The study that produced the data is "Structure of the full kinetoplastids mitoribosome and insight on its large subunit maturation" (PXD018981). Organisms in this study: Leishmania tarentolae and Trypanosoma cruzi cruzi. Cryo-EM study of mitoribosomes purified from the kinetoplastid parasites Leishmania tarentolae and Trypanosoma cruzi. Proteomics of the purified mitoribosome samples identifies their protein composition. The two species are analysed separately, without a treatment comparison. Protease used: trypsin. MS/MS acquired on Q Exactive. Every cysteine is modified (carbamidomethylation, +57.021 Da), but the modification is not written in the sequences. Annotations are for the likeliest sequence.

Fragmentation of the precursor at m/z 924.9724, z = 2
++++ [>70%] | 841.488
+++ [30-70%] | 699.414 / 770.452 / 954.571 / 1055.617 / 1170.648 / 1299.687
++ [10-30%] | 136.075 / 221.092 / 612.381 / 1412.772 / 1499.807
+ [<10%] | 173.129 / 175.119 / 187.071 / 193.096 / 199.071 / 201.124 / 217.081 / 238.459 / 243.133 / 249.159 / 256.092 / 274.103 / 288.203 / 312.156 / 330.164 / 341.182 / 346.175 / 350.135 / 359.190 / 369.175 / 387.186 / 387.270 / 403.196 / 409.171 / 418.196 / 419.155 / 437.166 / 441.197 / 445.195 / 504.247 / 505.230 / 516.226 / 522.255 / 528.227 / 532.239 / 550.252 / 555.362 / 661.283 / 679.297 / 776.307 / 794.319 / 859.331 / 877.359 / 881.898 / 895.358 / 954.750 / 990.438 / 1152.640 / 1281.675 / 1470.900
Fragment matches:
y1 +R 175.119
y2 +L 288.203
y3 +V 387.270
y5 +PA 555.362
y6 +G 612.381
y7 +S 699.414
y8 +A 770.452
y9 +A 841.488
y10 +I 954.571
y11 +T 1055.617
y12 +D 1170.648
y13 +E 1299.687
y14 +L 1412.772
y15 +S 1499.807
b2 +YG 221.092
b3 +E 350.135
b4 +S 437.166
b5 +L 550.252
b6 +E 679.297
b7 +D 794.319
y12-H2O 1152.640
y13-H2O 1281.675
b4-H2O 419.155
b5-H2O 532.239
b6-H2O 661.283
b7-H2O 776.307
b8-H2O 877.359
b9-H2O 990.438
a2 193.096
a4 409.171
a5 522.255
int. SL-CO 173.129
int. GE 187.071
int. ES-H2O 199.071
int. SL 201.124
int. ES 217.081
int. LE 243.133
int. GES-H2O 256.092
int. GES 274.103
int. ESL-H2O 312.156
int. ESL 330.164
int. GESL 387.186
int. SLED 445.195
imm(Y) 136.075
Best hit: YGESLEDTIAASGPAVLR
How sure: 99%
Mods: none; Molecular formula: C80H129N21O29; Calculated mass: 1847.9265 Da; Share of listed intensity explained: 90%; Bond coverage: 15 of 17; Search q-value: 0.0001; Measured neutral mass: 1847.930 Da; Residues whose order the peaks leave open: Y1-G2, P14-A15